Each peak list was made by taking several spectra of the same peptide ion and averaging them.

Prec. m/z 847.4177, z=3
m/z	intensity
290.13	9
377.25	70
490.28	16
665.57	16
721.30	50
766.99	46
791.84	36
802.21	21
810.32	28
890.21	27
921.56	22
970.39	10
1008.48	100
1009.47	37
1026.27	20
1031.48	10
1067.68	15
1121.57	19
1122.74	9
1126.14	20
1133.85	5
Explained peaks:
290.13 → y2
377.25 → y3
490.28 → y4
766.99 → b11++
810.32 → b12++
890.21 → y16++
921.56 → y8
970.39 → y17++
1008.48 → y9
1009.47 → y9 13C
1026.27 → b16++ or y18++
1031.48 → b7
1121.57 → y10
1122.74 → y10 13C
1126.14 → b18++
ID: (itraq8)-LALC(cam)PATNNC(cam)ISTSENISDR, 0.99
Chemical formula: C96[13C]7H174N31[15N]O38S2

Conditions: Derived from Arabidopsis thaliana. Fragmentation mode: CID. Fragments were measured at unit resolution, so match them within 0.5 m/z.